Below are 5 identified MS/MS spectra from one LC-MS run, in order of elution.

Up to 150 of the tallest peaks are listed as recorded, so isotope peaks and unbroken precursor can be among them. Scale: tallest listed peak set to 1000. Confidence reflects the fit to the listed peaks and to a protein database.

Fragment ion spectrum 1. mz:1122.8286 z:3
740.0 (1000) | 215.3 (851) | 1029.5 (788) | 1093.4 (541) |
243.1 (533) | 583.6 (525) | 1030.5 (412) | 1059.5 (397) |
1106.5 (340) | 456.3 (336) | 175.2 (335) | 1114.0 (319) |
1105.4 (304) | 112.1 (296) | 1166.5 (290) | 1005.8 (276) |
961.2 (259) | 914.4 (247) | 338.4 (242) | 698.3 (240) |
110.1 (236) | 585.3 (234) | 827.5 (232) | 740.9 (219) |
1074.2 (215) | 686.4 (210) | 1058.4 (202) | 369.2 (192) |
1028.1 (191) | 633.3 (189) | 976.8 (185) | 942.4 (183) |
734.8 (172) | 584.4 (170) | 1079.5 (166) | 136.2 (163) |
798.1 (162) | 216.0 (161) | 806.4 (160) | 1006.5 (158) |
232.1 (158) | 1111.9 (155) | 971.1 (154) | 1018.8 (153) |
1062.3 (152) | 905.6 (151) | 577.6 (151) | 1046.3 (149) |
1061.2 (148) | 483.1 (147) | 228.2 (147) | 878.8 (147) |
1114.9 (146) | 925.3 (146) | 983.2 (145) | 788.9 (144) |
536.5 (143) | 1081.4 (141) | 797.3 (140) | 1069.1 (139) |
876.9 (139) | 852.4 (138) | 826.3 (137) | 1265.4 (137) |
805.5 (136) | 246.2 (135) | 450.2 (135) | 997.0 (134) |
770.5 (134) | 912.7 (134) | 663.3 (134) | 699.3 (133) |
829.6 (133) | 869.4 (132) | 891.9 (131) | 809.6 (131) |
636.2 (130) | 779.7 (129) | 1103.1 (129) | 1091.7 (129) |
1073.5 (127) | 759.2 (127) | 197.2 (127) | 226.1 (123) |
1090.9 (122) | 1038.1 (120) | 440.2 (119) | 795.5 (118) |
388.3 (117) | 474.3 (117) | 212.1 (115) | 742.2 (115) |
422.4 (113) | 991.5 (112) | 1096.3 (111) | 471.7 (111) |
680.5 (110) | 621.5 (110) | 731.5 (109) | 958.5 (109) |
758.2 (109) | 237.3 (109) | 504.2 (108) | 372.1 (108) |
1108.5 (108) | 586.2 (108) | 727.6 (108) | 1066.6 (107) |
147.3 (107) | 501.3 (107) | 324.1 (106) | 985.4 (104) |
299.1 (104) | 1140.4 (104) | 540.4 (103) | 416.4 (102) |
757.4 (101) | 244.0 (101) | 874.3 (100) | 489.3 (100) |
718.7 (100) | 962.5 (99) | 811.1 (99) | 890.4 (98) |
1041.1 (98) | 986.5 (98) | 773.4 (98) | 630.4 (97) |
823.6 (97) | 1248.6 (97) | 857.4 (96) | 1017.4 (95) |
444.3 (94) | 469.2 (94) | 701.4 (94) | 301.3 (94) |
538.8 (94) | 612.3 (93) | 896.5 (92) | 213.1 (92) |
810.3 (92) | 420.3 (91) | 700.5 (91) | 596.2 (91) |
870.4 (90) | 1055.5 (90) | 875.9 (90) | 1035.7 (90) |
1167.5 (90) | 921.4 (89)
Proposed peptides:
  EILNTDSM[+15.9949]HYHGSNTGN[+0.9840]GGVVHSDEIESHGR - 0.90
Share of listed intensity explained: 27%
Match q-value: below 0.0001
Precursor neutral mass: 3365.464 Da
Annotation: y14^2 at 740.0, a2 at 215.3, y9 at 1029.5, b2 at 243.1, y9+i at 1030.5, y4 at 456.3, y1 at 175.2, y10 at 1166.5, y6 at 698.3, immonium H at 110.1, y5 at 585.3, y7 at 827.5, b6 at 686.4, y3 at 369.2, y8 at 942.4, immonium Y at 136.2, y2 at 232.1, y6+i at 699.3, y5+i at 586.2, b7 at 773.4, y11-NH3 at 1248.6, y10+i at 1167.5

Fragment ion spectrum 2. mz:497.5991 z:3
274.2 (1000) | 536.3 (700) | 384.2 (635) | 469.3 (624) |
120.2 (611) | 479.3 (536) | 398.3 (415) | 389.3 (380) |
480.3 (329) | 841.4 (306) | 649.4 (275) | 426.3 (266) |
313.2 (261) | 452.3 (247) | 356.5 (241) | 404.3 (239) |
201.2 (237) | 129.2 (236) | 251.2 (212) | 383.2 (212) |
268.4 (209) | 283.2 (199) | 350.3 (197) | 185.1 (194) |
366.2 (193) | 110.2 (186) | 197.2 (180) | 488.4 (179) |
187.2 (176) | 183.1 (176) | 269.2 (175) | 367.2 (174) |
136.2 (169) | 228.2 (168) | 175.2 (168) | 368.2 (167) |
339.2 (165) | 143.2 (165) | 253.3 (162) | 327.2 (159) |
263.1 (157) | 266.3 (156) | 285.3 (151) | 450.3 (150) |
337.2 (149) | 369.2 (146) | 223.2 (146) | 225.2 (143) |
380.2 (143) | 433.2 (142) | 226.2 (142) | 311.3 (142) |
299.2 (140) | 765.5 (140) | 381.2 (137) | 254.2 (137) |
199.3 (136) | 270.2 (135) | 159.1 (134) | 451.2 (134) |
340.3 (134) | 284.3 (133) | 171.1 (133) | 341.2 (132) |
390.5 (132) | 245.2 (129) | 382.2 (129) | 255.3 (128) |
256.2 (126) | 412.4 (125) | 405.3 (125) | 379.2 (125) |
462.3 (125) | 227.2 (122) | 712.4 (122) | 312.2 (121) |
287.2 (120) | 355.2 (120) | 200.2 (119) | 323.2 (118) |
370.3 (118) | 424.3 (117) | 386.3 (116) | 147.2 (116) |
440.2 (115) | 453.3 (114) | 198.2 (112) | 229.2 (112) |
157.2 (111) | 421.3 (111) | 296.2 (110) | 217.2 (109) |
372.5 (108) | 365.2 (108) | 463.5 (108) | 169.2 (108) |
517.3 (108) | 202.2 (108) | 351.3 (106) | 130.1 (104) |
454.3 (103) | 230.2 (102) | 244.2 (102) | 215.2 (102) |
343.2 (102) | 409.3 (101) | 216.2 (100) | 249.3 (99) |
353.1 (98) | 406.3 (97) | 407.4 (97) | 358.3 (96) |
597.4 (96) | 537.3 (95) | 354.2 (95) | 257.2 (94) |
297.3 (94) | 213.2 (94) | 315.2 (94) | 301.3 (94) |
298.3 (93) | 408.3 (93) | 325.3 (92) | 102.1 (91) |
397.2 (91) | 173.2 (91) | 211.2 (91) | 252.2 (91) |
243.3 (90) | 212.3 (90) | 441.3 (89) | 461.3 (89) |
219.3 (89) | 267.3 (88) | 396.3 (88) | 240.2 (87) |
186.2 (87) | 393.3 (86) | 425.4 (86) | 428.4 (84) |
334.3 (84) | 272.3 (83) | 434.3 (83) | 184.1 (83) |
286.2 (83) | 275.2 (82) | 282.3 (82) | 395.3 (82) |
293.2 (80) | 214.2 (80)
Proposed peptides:
  KHLAFDELFDVR via the M+1 peak - 0.99
Share of listed intensity explained: 19%
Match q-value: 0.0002
Precursor neutral mass: 1489.775 Da (M+1 peak)
Annotation: y2 at 274.2, y4 at 536.3, immonium F at 120.2, y3 at 389.3, b7 at 841.4, y5 at 649.4, immonium H at 110.2, y1 at 175.2, b2 at 266.3, b4 at 450.3, b3 at 379.2, b6 at 712.4, b7^2 at 421.3, b5 at 597.4, y4+i at 537.3

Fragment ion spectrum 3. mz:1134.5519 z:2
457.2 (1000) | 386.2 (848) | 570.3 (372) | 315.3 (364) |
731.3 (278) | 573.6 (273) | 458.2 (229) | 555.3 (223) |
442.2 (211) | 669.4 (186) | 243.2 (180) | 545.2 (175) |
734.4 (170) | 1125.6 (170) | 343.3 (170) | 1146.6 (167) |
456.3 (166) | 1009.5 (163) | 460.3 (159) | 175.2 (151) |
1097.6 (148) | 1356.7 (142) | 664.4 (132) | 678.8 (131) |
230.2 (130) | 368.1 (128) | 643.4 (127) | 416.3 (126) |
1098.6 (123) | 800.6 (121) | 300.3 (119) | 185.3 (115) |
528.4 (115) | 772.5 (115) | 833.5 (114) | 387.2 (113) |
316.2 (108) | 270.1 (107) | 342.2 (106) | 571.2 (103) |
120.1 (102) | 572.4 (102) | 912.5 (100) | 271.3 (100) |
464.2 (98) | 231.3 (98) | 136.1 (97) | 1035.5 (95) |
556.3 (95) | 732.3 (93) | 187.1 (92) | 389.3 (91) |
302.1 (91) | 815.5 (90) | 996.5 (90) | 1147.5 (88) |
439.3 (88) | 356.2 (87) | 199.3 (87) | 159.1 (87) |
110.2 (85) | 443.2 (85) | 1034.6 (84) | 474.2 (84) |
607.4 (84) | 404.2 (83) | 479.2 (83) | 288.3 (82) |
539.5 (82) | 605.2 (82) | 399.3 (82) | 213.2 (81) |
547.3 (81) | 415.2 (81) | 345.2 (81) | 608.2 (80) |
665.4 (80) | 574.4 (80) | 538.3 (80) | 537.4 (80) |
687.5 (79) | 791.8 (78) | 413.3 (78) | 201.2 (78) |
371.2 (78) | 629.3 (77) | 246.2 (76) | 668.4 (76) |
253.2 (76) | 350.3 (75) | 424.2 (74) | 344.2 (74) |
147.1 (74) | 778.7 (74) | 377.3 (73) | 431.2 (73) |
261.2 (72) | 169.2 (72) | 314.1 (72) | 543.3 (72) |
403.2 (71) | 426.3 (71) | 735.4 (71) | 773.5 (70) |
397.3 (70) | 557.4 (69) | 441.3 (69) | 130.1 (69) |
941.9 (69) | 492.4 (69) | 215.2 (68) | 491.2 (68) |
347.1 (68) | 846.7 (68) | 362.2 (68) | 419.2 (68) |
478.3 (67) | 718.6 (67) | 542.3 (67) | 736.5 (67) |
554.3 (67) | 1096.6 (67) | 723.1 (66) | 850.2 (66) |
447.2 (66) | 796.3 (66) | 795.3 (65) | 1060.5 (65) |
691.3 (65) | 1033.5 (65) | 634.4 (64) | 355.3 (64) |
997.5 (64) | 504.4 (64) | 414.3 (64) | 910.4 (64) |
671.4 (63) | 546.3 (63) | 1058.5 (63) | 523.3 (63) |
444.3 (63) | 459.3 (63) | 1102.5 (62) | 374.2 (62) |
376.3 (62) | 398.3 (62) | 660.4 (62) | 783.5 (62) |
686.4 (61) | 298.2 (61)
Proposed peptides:
  [+42.0106]-DLDAIVNEPLHYDWEQLR - 0.90
Share of listed intensity explained: 36%
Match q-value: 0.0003
Precursor neutral mass: 2267.089 Da
Annotation: b4 at 457.2, b3 at 386.2, b5 at 570.3, y5 at 731.3, b4+i at 458.2, b6 at 669.4, a2 at 243.2, y4 at 545.2, precursor-H2O^2 at 1125.6, y8 at 1146.6, y7 or b9 at 1009.5, y1 at 175.2, y10 at 1356.7, y10^2 at 678.8, b3-H2O at 368.1, y3 at 416.3, y12^2 at 800.6, b3+i at 387.2, b5+i at 571.2, b8 at 912.5, immonium Y at 136.1, y5+i at 732.3, y8+i at 1147.5, b4-H2O at 439.3, immonium W at 159.1, immonium H at 110.2, y2 at 288.3, y3-NH3 at 399.3, b2-H2O at 253.2, a1 at 130.1, a5 at 542.3, y4+i at 546.3, b7 at 783.5

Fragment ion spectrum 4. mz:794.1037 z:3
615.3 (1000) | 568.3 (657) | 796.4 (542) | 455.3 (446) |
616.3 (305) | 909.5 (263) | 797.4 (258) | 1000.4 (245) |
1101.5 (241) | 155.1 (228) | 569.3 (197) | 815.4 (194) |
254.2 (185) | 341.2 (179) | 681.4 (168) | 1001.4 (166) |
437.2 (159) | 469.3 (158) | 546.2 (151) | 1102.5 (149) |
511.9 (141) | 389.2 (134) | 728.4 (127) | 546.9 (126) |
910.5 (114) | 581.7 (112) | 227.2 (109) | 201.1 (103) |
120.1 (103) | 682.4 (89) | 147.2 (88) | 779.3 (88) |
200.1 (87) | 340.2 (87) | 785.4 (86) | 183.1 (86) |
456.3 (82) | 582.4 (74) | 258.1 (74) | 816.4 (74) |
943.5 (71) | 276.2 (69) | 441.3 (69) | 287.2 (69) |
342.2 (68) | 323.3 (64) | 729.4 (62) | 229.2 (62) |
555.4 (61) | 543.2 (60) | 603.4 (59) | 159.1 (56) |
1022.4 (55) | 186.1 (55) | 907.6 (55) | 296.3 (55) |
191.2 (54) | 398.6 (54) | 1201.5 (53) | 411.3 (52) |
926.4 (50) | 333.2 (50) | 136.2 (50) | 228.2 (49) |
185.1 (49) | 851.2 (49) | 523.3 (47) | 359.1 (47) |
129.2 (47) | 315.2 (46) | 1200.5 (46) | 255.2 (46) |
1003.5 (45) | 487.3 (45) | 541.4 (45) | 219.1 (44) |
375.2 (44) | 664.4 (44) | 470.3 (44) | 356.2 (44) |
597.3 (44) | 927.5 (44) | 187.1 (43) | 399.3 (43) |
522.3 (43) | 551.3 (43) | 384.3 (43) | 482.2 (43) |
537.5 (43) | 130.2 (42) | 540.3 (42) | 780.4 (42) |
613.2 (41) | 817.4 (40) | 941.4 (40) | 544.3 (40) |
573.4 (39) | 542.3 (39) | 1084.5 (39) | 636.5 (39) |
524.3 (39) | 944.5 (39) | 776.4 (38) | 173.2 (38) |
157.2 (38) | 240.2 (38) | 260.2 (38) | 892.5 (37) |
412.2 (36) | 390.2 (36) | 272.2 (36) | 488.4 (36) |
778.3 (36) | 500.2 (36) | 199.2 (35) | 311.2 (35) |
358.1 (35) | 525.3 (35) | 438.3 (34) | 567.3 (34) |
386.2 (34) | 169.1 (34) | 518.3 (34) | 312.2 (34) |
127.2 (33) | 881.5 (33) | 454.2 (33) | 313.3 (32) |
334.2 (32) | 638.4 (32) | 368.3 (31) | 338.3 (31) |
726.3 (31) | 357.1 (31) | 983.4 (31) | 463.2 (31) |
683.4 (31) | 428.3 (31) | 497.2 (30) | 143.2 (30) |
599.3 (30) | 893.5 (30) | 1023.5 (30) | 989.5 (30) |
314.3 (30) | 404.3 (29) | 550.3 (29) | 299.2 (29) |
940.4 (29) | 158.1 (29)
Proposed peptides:
  [+26.0157]-AGVSNLLDILSAVTGQSIPELEK - 0.90
Share of listed intensity explained: 54%
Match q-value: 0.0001
Precursor neutral mass: 2379.289 Da
Annotation: y5 at 615.3, b6 at 568.3, b8 at 796.4, b5 or b9^2 at 455.3, y5+i at 616.3, b9 at 909.5, y9 at 1000.4, y10 at 1101.5, b2 at 155.1, b6+i at 569.3, y7 at 815.4, b3 at 254.2, b4 at 341.2, b7 at 681.4, y9+i at 1001.4, b5-H2O at 437.2, b11-H2O^2 at 546.2, y10+i at 1102.5, b10^2 at 511.9, y3 at 389.2, y6 at 728.4, b9+i at 910.5, b7+i at 682.4, y1 at 147.2, b8-NH3 at 779.3, y2-H2O at 258.1, y7+i at 816.4, y8 at 943.5, y2 at 276.2, y6+i at 729.4, y11 at 1200.5, b8-NH3+i at 780.4, y8+i at 944.5, y3+i at 390.2, y4 at 518.3

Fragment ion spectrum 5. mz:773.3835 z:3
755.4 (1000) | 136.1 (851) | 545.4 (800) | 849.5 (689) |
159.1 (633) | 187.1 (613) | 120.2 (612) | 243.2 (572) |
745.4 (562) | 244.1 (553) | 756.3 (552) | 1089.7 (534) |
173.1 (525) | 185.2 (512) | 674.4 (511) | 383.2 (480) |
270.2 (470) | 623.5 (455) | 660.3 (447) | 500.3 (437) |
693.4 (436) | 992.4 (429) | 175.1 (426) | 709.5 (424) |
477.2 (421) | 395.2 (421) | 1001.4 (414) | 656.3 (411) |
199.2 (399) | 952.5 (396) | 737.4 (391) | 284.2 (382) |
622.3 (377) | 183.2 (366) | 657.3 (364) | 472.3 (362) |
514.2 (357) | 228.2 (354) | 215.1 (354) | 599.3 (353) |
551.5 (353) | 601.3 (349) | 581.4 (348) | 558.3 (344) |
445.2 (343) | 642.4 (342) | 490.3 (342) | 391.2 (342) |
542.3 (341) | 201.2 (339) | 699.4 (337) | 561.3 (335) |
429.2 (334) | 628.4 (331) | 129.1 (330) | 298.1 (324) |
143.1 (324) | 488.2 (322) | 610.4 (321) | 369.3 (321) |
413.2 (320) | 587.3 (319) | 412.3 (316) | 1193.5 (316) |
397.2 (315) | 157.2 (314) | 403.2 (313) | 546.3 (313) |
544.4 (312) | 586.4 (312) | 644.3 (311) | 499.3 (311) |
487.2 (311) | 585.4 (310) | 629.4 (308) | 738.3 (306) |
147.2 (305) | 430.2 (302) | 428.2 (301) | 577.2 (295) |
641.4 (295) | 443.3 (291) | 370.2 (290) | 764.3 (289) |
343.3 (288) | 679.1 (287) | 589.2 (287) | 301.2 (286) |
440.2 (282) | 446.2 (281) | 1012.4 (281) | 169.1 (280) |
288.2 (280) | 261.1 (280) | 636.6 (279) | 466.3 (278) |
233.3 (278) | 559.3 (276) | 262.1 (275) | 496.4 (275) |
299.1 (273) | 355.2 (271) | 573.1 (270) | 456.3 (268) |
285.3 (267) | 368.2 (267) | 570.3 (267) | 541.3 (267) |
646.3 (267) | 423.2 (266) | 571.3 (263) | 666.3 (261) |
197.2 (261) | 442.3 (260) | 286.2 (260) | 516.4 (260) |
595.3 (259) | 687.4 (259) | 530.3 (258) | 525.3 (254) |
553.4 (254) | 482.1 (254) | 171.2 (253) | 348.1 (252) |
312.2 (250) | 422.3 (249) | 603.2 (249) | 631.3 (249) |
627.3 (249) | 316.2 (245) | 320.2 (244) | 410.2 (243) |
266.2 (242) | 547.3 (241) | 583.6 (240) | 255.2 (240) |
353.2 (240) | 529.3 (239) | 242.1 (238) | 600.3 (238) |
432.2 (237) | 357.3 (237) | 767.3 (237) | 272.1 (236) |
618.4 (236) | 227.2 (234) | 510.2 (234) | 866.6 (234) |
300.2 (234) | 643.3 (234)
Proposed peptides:
  YGVLGVEM[+15.9949]EAAGIYGVAAEFGAK - 0.90
Share of listed intensity explained: 11%
Precursor neutral mass: 2317.129 Da
Annotation: immonium Y at 136.1, y9 at 849.5, immonium F at 120.2, y7 at 693.4, y6 at 622.3, y5 at 551.5, b5 at 490.3, b12 at 1193.5, y1 at 147.2, b6 at 589.2, y10 at 1012.4, y4 at 422.3, y13^2 at 627.3, b3 at 320.2

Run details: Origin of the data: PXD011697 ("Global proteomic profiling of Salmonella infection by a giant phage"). Material from Salmonella phage SPN3US was analysed. Experimental condition: material: cells; medium: M9CA medium with glucose. enzyme=trypsin. Measured on Orbitrap Fusion Lumos. MS2 resolution: low (0.5 m/z tolerance).